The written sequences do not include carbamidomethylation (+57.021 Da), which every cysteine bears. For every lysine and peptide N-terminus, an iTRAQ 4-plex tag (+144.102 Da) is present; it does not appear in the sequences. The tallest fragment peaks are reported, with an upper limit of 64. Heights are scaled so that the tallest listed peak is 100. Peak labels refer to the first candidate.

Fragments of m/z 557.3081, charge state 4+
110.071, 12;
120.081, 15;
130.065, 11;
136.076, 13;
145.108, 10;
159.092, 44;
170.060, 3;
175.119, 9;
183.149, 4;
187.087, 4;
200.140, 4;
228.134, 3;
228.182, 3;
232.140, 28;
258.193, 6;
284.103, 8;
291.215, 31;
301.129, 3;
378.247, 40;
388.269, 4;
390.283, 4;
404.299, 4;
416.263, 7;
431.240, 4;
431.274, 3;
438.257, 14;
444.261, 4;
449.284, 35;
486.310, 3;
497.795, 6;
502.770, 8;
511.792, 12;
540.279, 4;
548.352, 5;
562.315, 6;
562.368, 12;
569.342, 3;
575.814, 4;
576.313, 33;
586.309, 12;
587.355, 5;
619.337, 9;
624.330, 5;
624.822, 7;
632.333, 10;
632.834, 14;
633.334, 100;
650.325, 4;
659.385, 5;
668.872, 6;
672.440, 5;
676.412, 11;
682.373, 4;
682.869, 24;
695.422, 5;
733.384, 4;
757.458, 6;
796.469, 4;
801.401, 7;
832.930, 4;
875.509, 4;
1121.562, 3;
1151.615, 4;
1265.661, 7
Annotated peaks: 120.081 is imm(F); 145.108 is tag ion; 159.092 is imm(W); 200.140 is internal-NL-CO; 228.134 is internal-NL; 258.193 is b1; 291.215 is y1; 301.129 is internal-WN; 378.247 is y2; 431.274 is y3-H2O; 438.257 is b5 2+; 449.284 is y3; 511.792 is b6 2+; 562.368 is y4; 576.313 is b7 2+; 624.330 is b8-H2O 2+; 624.822 is b8-NH3 2+; 633.334 is b8 2+; 659.385 is y5-NH3; 676.412 is y5; 682.869 is b9 2+; 832.930 is b11 2+; 875.509 is b5; 1151.615 is b7; 1265.661 is b8
Candidates, best first: {"LSKEEFENVWNLASK": "confident"}
Molecular formula: C93[13C]9H160N23[15N]3O29; Mass error: -1.1 ppm; Intensity explained: 63%; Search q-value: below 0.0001; Source protein: EF-hand domain-containing family member B (Efhb, Q8CDU5); Protein positions: 808-822; Organism: Mus musculus

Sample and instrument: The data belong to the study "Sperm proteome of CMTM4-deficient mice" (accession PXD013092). This sample is of Mus musculus origin. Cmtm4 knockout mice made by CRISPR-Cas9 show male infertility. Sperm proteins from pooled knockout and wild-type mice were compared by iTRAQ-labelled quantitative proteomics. Protease used: trypsin. Spectra from Q Exactive.